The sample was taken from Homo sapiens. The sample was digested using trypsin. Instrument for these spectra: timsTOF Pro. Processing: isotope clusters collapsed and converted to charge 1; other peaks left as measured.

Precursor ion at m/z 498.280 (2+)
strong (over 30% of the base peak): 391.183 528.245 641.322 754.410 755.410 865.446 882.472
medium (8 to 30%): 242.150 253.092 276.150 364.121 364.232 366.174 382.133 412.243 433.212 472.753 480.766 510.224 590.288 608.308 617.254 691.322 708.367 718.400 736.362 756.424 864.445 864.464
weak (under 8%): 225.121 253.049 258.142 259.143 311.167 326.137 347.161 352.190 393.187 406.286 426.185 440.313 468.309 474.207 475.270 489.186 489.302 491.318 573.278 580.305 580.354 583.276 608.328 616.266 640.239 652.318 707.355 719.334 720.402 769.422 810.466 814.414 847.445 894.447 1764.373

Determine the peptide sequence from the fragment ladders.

Neutral mass 994.545 Da (precursor m/z 498.280, 2+).

y series from the C-terminal end, starting value H2O + H+ (19.018):
y? 391.183: +372.165 = tentatively W + W
y? 528.245: +137.062 = H
y? 641.322: +113.077 = L/I
y? 754.410: +113.088 = L/I
y? 882.472: +128.062 = Q
Last y -> MH+ (whole peptide): 113.08 = L/I

b-ion ladder, read starting at the N-terminus, from a single proton (1.007):
b2 242.150: +241.143 = a gap consistent with L/I + Q
b4 468.309: +226.159 = tentatively L/I + L/I
b6 720.402: +252.093 = a gap consistent with D + H
Gap between the last b ion and the whole peptide (MH+, less water): 257.14 = a gap consistent with E + K, or R + T

Given the precursor mass, the b ion at 720.402 and the y ion at 391.183 break bonds that are 115.03 apart: D

Reading, N- to C-terminus: LQLLHD(257.14 Da) (unresolved stretches are given as masses). L is written for L/I.

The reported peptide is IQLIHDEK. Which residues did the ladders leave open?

257.14: EK, 257.138 by calculation
Peptide mass: 994.545 Da (calculated).

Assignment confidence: confident, 99%
Peak identities: 225.121 -> b2-17, 242.150 -> b2, 253.092 -> int. HD, 258.142 -> y2-18, 352.190 -> b6-17^2, 364.232 -> int. LIH, 366.174 -> int. IHD, 382.133 -> int. HDE, 391.183 -> y3, 468.309 -> b4, 510.224 -> y4-18, 528.245 -> y4, 641.322 -> y5, 720.402 -> b6, 754.410 -> y6, 864.464 -> y7-18, 865.446 -> y7-17, 882.472 -> y7